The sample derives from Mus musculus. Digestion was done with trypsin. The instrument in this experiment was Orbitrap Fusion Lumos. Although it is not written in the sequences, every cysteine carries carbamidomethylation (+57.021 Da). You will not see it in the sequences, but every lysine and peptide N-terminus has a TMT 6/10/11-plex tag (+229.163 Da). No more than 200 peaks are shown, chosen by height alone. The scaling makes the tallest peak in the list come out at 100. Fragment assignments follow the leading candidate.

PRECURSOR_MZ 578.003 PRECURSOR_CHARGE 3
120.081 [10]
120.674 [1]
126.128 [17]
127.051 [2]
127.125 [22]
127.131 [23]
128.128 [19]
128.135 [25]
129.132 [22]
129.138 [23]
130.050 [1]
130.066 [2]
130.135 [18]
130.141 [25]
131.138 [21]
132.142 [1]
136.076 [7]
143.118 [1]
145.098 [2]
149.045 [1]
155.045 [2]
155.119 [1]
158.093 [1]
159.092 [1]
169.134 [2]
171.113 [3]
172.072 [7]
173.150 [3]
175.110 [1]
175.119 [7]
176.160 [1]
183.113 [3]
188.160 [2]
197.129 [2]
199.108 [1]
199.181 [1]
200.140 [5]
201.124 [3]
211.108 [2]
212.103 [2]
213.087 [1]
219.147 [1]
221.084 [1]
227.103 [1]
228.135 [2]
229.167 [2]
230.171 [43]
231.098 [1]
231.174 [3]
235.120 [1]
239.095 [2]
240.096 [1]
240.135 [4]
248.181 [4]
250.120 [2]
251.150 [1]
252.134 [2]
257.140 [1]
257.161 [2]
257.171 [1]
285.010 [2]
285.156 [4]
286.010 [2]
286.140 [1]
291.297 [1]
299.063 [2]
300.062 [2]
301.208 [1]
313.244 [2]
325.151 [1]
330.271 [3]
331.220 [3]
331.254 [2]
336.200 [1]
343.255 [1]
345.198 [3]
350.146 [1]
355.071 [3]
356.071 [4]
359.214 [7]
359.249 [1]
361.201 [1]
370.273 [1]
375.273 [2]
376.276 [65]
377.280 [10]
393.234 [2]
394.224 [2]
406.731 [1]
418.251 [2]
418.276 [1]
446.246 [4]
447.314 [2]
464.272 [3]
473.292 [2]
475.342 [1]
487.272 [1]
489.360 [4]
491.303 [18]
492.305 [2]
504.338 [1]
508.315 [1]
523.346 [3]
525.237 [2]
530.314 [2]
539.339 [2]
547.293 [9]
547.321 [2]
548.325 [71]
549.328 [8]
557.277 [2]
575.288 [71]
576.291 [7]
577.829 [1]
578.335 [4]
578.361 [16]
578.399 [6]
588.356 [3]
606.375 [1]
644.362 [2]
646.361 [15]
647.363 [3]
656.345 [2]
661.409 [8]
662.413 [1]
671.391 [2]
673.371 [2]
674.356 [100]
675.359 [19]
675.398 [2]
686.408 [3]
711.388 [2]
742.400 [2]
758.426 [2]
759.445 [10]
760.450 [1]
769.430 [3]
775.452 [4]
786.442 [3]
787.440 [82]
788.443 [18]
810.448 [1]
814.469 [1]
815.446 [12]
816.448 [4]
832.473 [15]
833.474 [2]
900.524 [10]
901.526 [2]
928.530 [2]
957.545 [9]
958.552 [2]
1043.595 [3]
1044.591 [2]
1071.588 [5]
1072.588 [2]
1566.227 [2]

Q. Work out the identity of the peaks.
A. y1 +K at 376.276, y2 +D at 491.303, y3 +G at 548.325, y4 +L at 661.409, y5 +N at 775.452, y6 +G at 832.473, b1 +E at 359.214, b2 +S at 446.246, b3 +E at 575.288, b4 +V at 674.356, b5 +L at 787.440, b6 +I at 900.524, b7 +G at 957.545, b8 +N at 1071.588, y1-17 at 359.249, y2-18 at 473.292, y3-18 at 530.314, y5-17 at 758.426, y6-18 at 814.469, y6-17 at 815.446, y7-17 at 928.530, b3-18 at 557.277, b4-18 at 656.345, b5-18 at 769.430, a1 at 331.220, a2 at 418.251, a3 at 547.293, a4 at 646.361, a5 at 759.445, a8 at 1043.595, internal IG-28 at 143.118, internal IG at 171.113, internal GN at 172.072, internal NL-28 at 200.140, internal NL at 228.135, internal IGN at 285.156, internal LGD at 286.140, tag ion at 230.171, reporter ion at 126.128, reporter ion at 127.125, reporter ion at 127.131, reporter ion at 128.128, reporter ion at 128.135, reporter ion at 129.132, reporter ion at 129.138, reporter ion at 130.135, reporter ion at 130.141, reporter ion at 131.138, reporter ion iso1 at 132.142, tag ion iso1 at 231.174, y1 iso1 at 377.280, y2 iso1 at 492.305, y3 iso1 at 549.328, b3 iso1 at 576.291, a4 iso1 at 647.363, y4 iso1 at 662.413, b4 iso1 at 675.359, a5 iso1 at 760.450, b5 iso1 at 788.443, y6-17 iso1 at 816.448, y6 iso1 at 833.474, b6 iso1 at 901.526, b7 iso1 at 958.552, a8 iso1 at 1044.591, b8 iso1 at 1072.588

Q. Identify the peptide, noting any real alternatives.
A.
#1 ESEVLIGNLGDK - 0.99

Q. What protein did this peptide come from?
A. Exocyst complex component 4 (Exoc4, O35382), residues 683 to 694.

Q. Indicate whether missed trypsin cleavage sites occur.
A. None were missed.